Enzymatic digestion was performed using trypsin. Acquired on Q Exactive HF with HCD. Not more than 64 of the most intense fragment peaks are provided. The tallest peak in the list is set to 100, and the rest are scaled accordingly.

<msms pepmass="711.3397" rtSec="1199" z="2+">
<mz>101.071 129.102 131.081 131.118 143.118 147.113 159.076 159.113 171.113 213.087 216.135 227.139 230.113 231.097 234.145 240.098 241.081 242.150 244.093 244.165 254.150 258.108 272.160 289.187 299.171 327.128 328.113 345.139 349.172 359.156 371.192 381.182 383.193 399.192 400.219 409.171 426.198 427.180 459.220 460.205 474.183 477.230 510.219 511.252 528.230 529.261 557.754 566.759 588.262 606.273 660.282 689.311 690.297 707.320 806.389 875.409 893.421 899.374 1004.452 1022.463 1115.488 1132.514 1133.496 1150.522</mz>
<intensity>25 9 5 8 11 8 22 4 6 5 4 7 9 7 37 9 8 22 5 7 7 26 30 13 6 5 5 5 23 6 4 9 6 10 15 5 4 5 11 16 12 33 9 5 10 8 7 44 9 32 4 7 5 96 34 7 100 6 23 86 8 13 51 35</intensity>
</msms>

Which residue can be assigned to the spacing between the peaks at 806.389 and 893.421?
The match is serine (S): gap 87.032, residue mass 87.032.

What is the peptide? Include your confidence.
TGIQESVTEQDSK, probability 99%

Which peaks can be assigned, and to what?
- 101.071: imm(Q)
- 129.102: y1-H2O
- 131.081: a2
- 143.118: internal GI-CO
- 147.113: y1
- 159.076: b2
- 171.113: internal GI
- 213.087: internal TE-H2O
- 216.135: y2-H2O
- 230.113: internal QE-CO
- 231.097: internal TE
- 234.145: y2
- 240.098: internal QE-H2O
- 242.150: internal IQ
- 244.093: internal QD
- 244.165: a3
- 254.150: b3-H2O
- 258.108: internal QE
- 272.160: b3
- 299.171: internal GIQ
- 327.128: internal QES-H2O
- 345.139: internal QES
- 349.172: y3
- 359.156: internal TEQ
- 371.192: internal IQE
- 383.193: b4-NH3
- 400.219: b4
- 459.220: y4-H2O
- 460.205: y4-NH3
- 474.183: internal TEQD
- 477.230: y4
- 511.252: b5-H2O
- 529.261: b5
- 566.759: y10-H2O++
- 588.262: y5-H2O
- 606.273: y5
- 689.311: y6-H2O
- 690.297: y6-NH3
- 707.320: y6
- 806.389: y7
- 875.409: y8-H2O
- 893.421: y8
- 1004.452: y9-H2O
- 1022.463: y9
- 1132.514: y10-H2O
- 1133.496: y10-NH3
- 1150.522: y10

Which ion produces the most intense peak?
The signal at m/z 893.421 is annotated y8: the last 8 residues (SVTEQDSK), charge 1+.

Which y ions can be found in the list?
y1, y2, y3, y4, y5, y6, y7, y8, y9 and y10.